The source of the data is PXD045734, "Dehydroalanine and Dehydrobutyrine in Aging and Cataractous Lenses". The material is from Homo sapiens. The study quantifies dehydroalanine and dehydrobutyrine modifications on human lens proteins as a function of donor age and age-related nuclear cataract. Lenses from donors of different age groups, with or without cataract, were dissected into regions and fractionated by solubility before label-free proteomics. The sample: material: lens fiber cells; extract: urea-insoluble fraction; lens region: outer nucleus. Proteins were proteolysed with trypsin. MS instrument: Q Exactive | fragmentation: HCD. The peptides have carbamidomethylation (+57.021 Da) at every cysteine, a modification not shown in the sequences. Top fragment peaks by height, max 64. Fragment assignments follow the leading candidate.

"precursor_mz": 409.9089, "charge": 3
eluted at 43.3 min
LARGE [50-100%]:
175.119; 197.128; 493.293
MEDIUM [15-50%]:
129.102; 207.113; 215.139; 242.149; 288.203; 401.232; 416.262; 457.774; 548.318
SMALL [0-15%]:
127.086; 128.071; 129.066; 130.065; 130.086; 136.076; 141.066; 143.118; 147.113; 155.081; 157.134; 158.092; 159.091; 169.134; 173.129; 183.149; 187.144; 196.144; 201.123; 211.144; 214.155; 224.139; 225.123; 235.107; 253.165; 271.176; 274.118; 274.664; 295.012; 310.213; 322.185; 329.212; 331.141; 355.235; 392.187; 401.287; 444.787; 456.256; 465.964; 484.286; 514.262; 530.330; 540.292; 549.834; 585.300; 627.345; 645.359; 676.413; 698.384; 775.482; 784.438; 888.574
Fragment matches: {"175.119": "y1 +R", "288.203": "y2 +I", "401.287": "y3 +L", "530.330": "y4 +E", "645.359": "y5 +N[Deamidated]", "401.232": "y6++ +R", "457.774": "y7++ +L", "493.293": "y8++ +A", "549.834": "y9++ +L", "698.384": "b6", "158.092": "y1-NH3", "271.176": "y2-NH3", "627.345": "y5-H2O", "784.438": "y6-NH3", "484.286": "y8-H2O++", "225.123": "b2-H2O", "215.139": "a2", "456.256": "internal ALRN[Deamidated]", "514.262": "internal LRN[Deamidated]E"}
Best hit: ELALRN[Deamidated]ELIR
Confidence in the match: 99%
Elemental formula: C53H94N16O17; Calculated monoisotopic mass: 1226.6983 Da; Precursor error: +5.4 ppm; Explained intensity: 46%; Cleavages seen: 9 of 9; Observed mass: 1226.705 Da